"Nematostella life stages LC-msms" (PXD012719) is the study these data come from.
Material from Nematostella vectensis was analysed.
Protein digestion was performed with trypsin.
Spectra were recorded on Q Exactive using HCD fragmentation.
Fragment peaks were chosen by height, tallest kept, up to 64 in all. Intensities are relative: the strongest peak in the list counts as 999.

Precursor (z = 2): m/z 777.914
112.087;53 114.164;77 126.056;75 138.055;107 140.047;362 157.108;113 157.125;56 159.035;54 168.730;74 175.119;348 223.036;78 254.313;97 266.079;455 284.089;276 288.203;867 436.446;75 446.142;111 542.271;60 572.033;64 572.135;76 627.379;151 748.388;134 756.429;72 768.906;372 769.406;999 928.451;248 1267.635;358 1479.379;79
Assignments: 175.12 is y(1), 288.20 is y(2), 627.38 is y(5), 756.43 is y(6), 542.27 is b(5), 928.45 is b(8), 1267.64 is b(11), 157.11 is y(1)-H2O, 768.91 is parent-H2O²⁺, 769.41 is parent-NH3²⁺, 112.09 is R-NH3 immonium
First choice: RPSSNKEEPIEIR - 90%
Elemental formula: C65H111N21O23
Calculated mass: 1553.8162 Da
Intensity explained: 62%
Bond coverage: 5 of 12
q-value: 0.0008
Protein match: Calponin-homology (CH) domain-containing protein (NEMVEDRAFT_v1g239614, A7RNL3)
Residues: 2190-2202
Organism: Nematostella vectensis